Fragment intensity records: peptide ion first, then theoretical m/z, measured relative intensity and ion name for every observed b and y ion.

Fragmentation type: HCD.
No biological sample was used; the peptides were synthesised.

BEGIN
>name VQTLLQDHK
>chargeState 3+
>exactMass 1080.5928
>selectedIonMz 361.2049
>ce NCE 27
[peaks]
142.5895   87 y2(2+)
147.1128   275 y1
228.1343   425 b2
284.1717   999 y2
320.6743   175 y5(2+)
329.1819   412 b3
377.2163   137 y6(2+)
399.1987   500 y3
427.7402   137 y7(2+)
442.2660   137 b4
527.2573   262 y4
640.3413   712 y5
753.4254   175 y6
END

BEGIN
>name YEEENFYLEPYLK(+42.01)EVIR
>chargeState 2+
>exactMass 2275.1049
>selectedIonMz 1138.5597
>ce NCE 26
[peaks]
175.1190   40 y1
293.1132   110 b2
422.1558   40 b3
516.3140   40 y4
551.1984   70 b4
665.2413   40 b5
686.4196   70 y5
799.5036   30 y6
812.3098   110 b6
975.3730   30 b7
1059.6198   999 y8
1088.4572   70 b8
1188.6624   490 y9
1217.4998   70 b9
1301.7463   420 y10
1464.8097   370 y11
1611.8781   80 y12
1725.9210   30 y13
END

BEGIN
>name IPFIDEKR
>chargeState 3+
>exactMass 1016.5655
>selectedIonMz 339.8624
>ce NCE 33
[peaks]
175.1190   539 y1
211.1441   20 b2
216.6319   90 y3(2+)
274.1454   20 y4(2+)
303.2139   470 y2
330.6874   90 y5(2+)
358.2125   60 b3
404.2216   120 y6(2+)
432.2565   440 y3
452.7480   100 y7(2+)
547.2834   909 y4
660.3675   999 y5
807.4359   839 y6
END

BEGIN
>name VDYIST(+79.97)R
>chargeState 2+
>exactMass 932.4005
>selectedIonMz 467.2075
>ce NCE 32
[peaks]
175.1190   979 y1
215.1026   999 b2
360.1598   70 y5(2+)
378.1660   250 b3
443.1650   340 y3
556.2491   470 y4
719.3124   849 y5
834.3394   689 y6
END

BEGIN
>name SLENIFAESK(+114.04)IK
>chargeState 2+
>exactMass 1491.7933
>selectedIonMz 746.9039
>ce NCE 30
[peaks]
147.1128   50 y1
201.1234   230 b2
260.1969   30 y2
330.1660   110 b3
444.2089   220 b4
502.3347   50 y3
557.2930   160 b5
589.3668   170 y4
646.8459   20 y10(2+)
704.3614   20 b6
718.4094   190 y5
789.4465   410 y6
904.4411   10 b8
936.5149   999 y7
1049.5990   150 y8
1163.6418   170 y9
1292.6844   80 y10
END

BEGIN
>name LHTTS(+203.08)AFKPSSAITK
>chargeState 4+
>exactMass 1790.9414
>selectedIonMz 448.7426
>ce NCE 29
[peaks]
147.1128   130 y1
248.1605   170 y2
251.1503   639 b2
352.1979   519 b3
361.2445   20 y3
416.2504   80 y8(2+)
453.2456   10 b4
480.9242   10 y12(3+)
519.3137   40 y5
525.3031   50 y10(2+)
606.3457   100 y6
670.3588   639 y11(2+)
703.3985   999 y7
831.4935   60 y8
END

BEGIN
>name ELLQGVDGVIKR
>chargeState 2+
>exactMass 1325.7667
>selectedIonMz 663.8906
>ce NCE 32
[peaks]
175.1190   150 y1
243.1339   470 b2
303.2139   60 y2
356.2180   80 b3
416.2980   80 y3
422.2560   40 y8(2+)
484.2766   20 b4
486.2853   110 y9(2+)
515.3664   20 y4
541.2980   30 b5
542.8273   210 y10(2+)
572.3879   440 y5
599.3693   30 y11(2+)
687.4148   370 y6
786.4832   140 y7
843.5047   999 y8
971.5632   420 y9
1084.6473   190 y10
END

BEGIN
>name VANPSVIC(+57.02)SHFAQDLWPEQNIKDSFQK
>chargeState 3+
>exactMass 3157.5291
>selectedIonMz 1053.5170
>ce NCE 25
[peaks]
147.1128   83 y1
171.1128   278 b2
285.1557   375 b3
509.2718   153 y4
533.2609   55 b10(2+)
554.2933   55 y9(2+)
568.3090   139 b6
624.2988   111 y5
667.3409   999 y11(2+)
752.3937   153 y6
760.3806   291 y12(2+)
763.8564   139 b14(2+)
816.9227   69 y13(2+)
820.3985   111 b15(2+)
913.4382   194 b16(2+)
938.4654   83 y15(2+)
979.5208   97 y8
1026.4858   111 b18(2+)
1239.5790   222 y20(2+)
1296.1210   180 y21(2+)
1333.6747   958 y11
1437.6976   278 y24(2+)
1526.7057   69 b14
1825.8690   153 b16
END

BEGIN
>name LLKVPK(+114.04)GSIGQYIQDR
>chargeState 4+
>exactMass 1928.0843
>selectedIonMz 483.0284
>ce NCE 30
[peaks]
175.1190   160 y1
227.1754   110 b2
266.1479   60 y4(2+)
290.1459   100 y2
347.6796   30 y5(2+)
355.2704   60 b3
397.2683   10 b6(2+)
418.2045   999 y3
454.3388   260 b4
469.2951   10 b8(2+)
525.8372   20 b9(2+)
531.2885   519 y4
554.3478   30 b10(2+)
568.3127   20 y14(3+)
618.3771   130 b11(2+)
694.3519   370 y5
699.9088   60 b12(2+)
738.3837   70 y12(2+)
787.9179   10 y13(2+)
793.5294   10 b6
822.4105   20 y6
850.5509   10 b7
879.4319   40 y7
937.5829   20 b8
1050.6670   10 b9
1107.6885   10 b10
END

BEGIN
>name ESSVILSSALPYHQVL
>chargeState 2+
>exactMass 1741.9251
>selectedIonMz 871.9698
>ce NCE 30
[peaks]
132.1019   160 y1
217.0819   80 b2
304.1139   170 b3
403.1823   290 b4
496.2878   250 y4
516.2664   230 b5
629.3505   80 b6
756.4039   999 y6
869.4880   240 y7
940.5251   130 y8
1027.5571   200 y9
1114.5891   440 y10
1227.6732   410 y11
1340.7573   160 y12
END

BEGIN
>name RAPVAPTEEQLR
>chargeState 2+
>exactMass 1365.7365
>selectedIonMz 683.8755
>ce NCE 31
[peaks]
175.1190   929 y1
228.1455   559 b2
288.2030   90 y2
325.1983   20 b3
411.7271   40 b8(2+)
416.2616   549 y3
424.2667   230 b4
436.7273   40 y7(2+)
472.2458   40 y8(2+)
476.2484   100 b9(2+)
495.3038   749 b5
540.2776   100 b10(2+)
545.3042   599 y4
570.3064   180 y10(2+)
592.3566   30 b6
596.8196   70 b11(2+)
605.8250   40 y11(2+)
693.4042   140 b7
775.3945   60 y6
822.4468   579 b8
872.4472   440 y7
943.4843   280 y8
951.4894   529 b9
1042.5527   70 y9
1079.5480   380 b10
1139.6055   999 y10
1192.6321   370 b11
1210.6426   639 y11
END